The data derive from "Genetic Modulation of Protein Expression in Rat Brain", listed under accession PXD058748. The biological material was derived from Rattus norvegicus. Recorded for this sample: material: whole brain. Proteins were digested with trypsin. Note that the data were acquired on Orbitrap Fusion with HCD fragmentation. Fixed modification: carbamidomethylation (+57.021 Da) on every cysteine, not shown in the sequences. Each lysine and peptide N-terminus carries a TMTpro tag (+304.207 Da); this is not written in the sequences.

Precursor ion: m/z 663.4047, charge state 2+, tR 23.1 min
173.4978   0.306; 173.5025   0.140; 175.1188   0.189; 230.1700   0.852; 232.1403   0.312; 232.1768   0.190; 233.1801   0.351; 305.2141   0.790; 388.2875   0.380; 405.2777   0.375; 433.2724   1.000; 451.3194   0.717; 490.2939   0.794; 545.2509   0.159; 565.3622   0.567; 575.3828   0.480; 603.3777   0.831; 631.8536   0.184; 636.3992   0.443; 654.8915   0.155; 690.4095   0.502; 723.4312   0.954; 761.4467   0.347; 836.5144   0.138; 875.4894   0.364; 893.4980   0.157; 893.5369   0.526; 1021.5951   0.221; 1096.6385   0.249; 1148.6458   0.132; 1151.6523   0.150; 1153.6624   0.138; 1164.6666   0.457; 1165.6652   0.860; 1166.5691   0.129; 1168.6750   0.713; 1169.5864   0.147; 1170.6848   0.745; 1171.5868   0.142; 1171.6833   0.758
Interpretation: QVASANK, probability 95%
Modified residues: only the fixed ones; Elemental formula: C45[13C]14H102N12[15N]4O17; Calculated mass: 1324.7960 Da; Precursor mass error: -0.9 ppm; Cleavages seen: 5 of 6; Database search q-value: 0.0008; Source protein: Complex I intermediate-associated protein 30, mitochondrial (Ndufaf1, A6HPG9); Residues: 43-49; Measured neutral mass: 1324.795 Da; Residues whose order the peaks leave open: V2-A3
Explained peaks:
173.4978   0.306 <?>; 173.5025   0.140 <?>; 175.1188   0.189 <?>; 230.1700   0.852 <?>; 232.1403   0.312 <?>; 232.1768   0.190 <?>; 233.1801   0.351 <?>; 305.2141   0.790 <tag ion>; 388.2875   0.380 <?>; 405.2777   0.375 <a1>; 433.2724   1.000 <b1>; 451.3194   0.717 <y1>; 490.2939   0.794 <?>; 545.2509   0.159 <?>; 565.3622   0.567 <y2>; 575.3828   0.480 <a3>; 603.3777   0.831 <b3>; 631.8536   0.184 <?>; 636.3992   0.443 <y3>; 654.8915   0.155 <prec-NH3++>; 690.4095   0.502 <b4>; 723.4312   0.954 <y4>; 761.4467   0.347 <b5>; 836.5144   0.138 <?>; 875.4894   0.364 <b6>; 893.4980   0.157 <?>; 893.5369   0.526 <y6>; 1021.5951   0.221 <?>; 1096.6385   0.249 <?>; 1148.6458   0.132 <?>; 1151.6523   0.150 <?>; 1153.6624   0.138 <?>; 1164.6666   0.457 <?>; 1165.6652   0.860 <?>; 1166.5691   0.129 <?>; 1168.6750   0.713 <?>; 1169.5864   0.147 <?>; 1170.6848   0.745 <?>; 1171.5868   0.142 <?>; 1171.6833   0.758 <?>